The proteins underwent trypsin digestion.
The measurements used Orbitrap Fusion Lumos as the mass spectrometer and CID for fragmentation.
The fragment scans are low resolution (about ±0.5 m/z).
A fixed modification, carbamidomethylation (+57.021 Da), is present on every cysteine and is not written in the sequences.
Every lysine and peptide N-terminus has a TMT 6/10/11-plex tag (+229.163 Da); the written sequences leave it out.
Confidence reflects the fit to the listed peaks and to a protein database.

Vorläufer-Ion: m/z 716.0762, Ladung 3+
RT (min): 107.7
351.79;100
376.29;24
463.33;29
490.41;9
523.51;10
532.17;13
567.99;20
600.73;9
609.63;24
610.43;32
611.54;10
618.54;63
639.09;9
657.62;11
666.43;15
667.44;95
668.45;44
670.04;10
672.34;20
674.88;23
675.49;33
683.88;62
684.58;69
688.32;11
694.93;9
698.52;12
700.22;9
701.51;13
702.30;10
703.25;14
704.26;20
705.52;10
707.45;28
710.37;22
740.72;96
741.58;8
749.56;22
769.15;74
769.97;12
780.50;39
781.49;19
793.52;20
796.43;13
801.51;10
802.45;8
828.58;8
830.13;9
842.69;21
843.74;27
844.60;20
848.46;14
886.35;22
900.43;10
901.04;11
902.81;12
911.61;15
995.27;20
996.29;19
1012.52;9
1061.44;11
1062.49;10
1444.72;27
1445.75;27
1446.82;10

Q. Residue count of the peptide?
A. Peptide length = 13 residues.

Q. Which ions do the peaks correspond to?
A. 376.29 -> y1, 463.33 -> y2, 610.43 -> y3, 667.44 -> y4, 780.50 -> y5, 911.61 -> y6, 1012.52 -> y7, 1444.72 -> y11, 351.79 -> b2++, 567.99 -> b6++, 618.54 -> b7++, 683.88 -> b8++, 740.72 -> b9++, 769.15 -> b10++, 842.69 -> b11++, 710.37 -> parent-H2O+++, 611.54 -> y3 M+1, 668.45 -> y4 M+1, 1445.75 -> y11 M+1

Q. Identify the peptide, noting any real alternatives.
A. {"KDPYTATMIGFSK": 0.99}

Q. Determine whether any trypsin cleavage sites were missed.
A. 1 (after K1).